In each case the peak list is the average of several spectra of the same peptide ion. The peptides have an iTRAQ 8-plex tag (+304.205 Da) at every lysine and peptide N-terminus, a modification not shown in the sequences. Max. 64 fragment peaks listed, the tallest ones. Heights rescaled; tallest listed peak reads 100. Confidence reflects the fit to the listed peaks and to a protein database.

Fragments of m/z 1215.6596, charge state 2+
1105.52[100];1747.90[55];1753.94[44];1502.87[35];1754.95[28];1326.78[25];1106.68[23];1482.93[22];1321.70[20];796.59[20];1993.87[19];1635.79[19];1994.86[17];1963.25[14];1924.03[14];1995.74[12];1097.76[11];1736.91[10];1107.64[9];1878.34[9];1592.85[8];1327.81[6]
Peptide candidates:
1. DSGIGSQGVTNSINLMTK (prob. 0.90)
Modifications: only the fixed ones; Chemical formula: C88[13C]14H176N28[15N]2O35S; Calculated monoisotopic mass: 2429.3045 Da; Matched intensity: 65%; Cleavages seen: 4 of 17; Protein match: NADP-dependent glyceraldehyde-3-phosphate dehydrogenase (ALDH11A3, Q1WIQ6); Organism: Arabidopsis thaliana; Stretches of unproven order: D1-S2, G3-I4, G5-V9, T10-L15, M16-K18
Fragment assignments: 796.59 -> y4 or y12-H2O 2+, 1105.52 -> b9, 1106.68 -> b9 isotope, 1502.87 -> b13-H2O, 1592.85 -> y12-NH3, 1736.91 -> y14-NH3, 1747.90 -> b15, 1753.94 -> y14, 1754.95 -> y14 isotope, 1924.03 -> y16

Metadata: Taxonomy: Arabidopsis thaliana. Fragmented by CID. Fragment m/z values are accurate only to about 0.5.